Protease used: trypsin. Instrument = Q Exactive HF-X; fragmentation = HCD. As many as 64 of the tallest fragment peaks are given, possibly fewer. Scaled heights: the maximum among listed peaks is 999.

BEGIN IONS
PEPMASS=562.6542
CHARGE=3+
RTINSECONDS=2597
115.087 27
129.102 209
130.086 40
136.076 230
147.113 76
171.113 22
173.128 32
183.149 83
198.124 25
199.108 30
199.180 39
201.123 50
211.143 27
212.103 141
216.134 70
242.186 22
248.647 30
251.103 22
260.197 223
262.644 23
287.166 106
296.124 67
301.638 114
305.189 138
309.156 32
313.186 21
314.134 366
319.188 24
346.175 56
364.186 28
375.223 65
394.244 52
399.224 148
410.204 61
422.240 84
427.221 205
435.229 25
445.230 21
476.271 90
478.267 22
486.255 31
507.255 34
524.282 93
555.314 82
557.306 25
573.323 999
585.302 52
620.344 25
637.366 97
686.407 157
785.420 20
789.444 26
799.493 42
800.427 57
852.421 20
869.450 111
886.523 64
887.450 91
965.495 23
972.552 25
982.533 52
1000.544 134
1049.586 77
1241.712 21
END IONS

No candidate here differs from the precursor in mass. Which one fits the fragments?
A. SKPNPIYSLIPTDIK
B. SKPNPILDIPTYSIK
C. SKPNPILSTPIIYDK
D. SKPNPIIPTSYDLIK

The peptide is SKPNPIYSLIPTDIK (A). Counting the matched b and y ions gives 18 for A, 9 for B, 8 for C and 9 for D.

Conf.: confident, 99%
Matched peaks:
m/z 573.323: y5
m/z 314.134: internal-PTD
m/z 136.076: Y immonium
m/z 260.197: y2
m/z 129.102: y1-H2O
m/z 427.221: internal-IPTD
m/z 686.407: y6
m/z 212.103: internal-PN
m/z 1000.544: b9
m/z 869.450: b8-H2O
m/z 287.166: y5^2
m/z 637.366: b6
m/z 524.282: b5
m/z 476.271: y4
m/z 422.240: internal-PNPI
m/z 183.149: internal-PI-CO
m/z 555.314: y5-H2O
m/z 1049.586: y9
m/z 147.113: y1
m/z 216.134: b2
m/z 296.124: internal-PTD-H2O
m/z 375.223: y3
m/z 886.523: y8
m/z 410.204: b4-NH3
m/z 800.427: b7
m/z 346.175: internal-IYS-H2O
m/z 585.302: internal-PNPIY
m/z 982.533: b9-H2O
m/z 201.123: internal-SL
m/z 799.493: y7
m/z 130.086: y1-NH3
m/z 507.255: b5-NH3
m/z 173.128: internal-SL-CO
m/z 309.156: internal-PNP
m/z 199.108: b2-NH3
m/z 364.186: internal-IYS
m/z 211.143: internal-PI
m/z 198.124: b2-H2O
m/z 435.229: b8-H2O^2
m/z 620.344: b6-NH3
m/z 972.552: a9
m/z 319.188: b6^2
m/z 262.644: b5^2
m/z 242.186: y2-H2O
m/z 251.103: internal-YS
m/z 313.186: b3
m/z 1241.712: y11-H2O